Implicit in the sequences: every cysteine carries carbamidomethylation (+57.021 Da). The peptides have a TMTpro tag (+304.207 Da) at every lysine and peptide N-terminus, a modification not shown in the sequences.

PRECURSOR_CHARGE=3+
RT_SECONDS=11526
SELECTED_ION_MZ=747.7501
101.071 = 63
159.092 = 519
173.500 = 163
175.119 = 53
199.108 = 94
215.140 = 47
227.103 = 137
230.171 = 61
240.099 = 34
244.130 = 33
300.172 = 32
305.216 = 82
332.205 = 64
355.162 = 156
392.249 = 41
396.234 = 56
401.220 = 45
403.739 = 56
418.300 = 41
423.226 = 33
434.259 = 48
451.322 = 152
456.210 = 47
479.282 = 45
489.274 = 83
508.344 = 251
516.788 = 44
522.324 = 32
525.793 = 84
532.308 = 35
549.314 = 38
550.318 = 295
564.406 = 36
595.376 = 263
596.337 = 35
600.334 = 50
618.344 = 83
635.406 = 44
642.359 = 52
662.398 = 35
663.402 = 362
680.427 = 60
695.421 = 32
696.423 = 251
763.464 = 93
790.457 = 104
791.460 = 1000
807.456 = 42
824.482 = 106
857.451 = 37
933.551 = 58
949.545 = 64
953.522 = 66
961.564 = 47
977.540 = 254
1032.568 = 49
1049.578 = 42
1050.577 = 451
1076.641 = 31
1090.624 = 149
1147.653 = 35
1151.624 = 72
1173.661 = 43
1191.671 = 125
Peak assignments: 451.322 y1+ +K; 508.344 y2+ +G; 595.376 y3+ +S; 696.423 y4+ +T; 824.482 y5+ +Q; 953.522 y6+ +E; 1050.577 y7+ +P; 525.793 y7++; 1151.624 y8+ +T; 392.249 b1+ +S; 479.282 b2+ +S; 550.318 b3+ +A; 663.402 b4+ +L; 791.460 b5+ +Q; 977.540 b6+ +W; 1090.624 b7+ +L; 1191.671 b8+ +T; 807.456 y5-NH3+; 403.739 y5-H2O++; 1032.568 y7-H2O+; 516.788 y7-H2O++; 532.308 b3-H2O+; 1173.661 b8-H2O+; 522.324 a3+; 635.406 a4+; 763.464 a5+; 949.545 a6+; 199.108 TP internal; 215.140 LT internal; 227.103 PE internal; 300.172 WL internal; 355.162 PEQ internal; 401.220 WLT internal; 456.210 TPEQ internal; 101.071 immonium Q; 159.092 immonium W; 305.216 tag ion
Sequence: SSALQWLTPEQTSGK
Conf.: 99%
Competing matches: none
Mods: only the fixed ones; Theoretical neutral mass: 2240.2298 Da; Precursor mass error: -0.6 ppm; Explained intensity: 80%; Source protein: Leukotriene A-4 hydrolase (Lta4h, P24527); Protein positions: 113-127; Organism: Mus musculus; Observed mass: 2240.228 Da; Residues whose order the peaks leave open: none

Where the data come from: The sample was taken from Mus musculus. The digesting enzyme was trypsin. Fragmentation: HCD; instrument: Orbitrap Fusion.